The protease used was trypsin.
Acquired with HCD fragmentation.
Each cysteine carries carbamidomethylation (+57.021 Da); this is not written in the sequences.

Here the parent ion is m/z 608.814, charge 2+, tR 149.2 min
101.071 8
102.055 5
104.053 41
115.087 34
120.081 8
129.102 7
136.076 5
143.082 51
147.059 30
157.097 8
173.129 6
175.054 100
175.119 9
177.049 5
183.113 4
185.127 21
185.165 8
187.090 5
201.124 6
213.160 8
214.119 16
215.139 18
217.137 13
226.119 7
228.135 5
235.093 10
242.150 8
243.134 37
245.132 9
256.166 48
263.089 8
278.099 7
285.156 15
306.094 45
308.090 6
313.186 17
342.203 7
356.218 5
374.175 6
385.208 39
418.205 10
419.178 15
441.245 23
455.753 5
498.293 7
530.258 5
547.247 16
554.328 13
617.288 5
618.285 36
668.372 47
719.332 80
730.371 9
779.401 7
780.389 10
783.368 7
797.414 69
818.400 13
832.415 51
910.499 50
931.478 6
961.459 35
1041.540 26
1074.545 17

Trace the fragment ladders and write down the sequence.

The precursor m/z of 608.814 at charge 2+ translates to a neutral mass of 1215.613 Da.

For the y series, read from the C-terminus and start from water plus a proton (19.018):
y1 175.119: +156.101 = R
y3 418.205: +243.086 = a gap consistent with D + Q, or E + N, or G + W
y4 547.247: +129.042 = E
y5 618.285: +71.038 = A
y6 719.332: +101.047 = T
y7 832.415: +113.083 = L/I
y8 961.459: +129.044 = E
y9 1074.545: +113.086 = L/I
Subtracting the last y ion from MH+: 142.08 = maybe A + A

b ladder (N-terminus first), start = proton (1.007):
b? 143.082: +142.075 = maybe A + A
b? 256.166: +113.084 = L/I
b? 385.208: +129.042 = E
b? 498.293: +113.085 = L/I

Sequence with mass gaps: <142.075>LELTAE<243.086>R. Each L may be isoleucine.

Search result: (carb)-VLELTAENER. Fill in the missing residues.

- (carb)-V: calculated 142.074, observed 142.075
- NE: calculated 243.086, observed 243.086
Its calculated mass is 1215.610 Da, and the precursor gives 1215.613.

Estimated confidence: 0.99
Marked peaks:
  102.06 imm E
  115.09 a1
  143.08 b1
  175.12 y1
  256.17 b2
  356.22 internal LEL
  385.21 b3
  418.21 y3
  498.29 b4
  547.25 y4
  618.29 y5
  719.33 y6
  832.42 y7
  961.46 y8
  1074.55 y9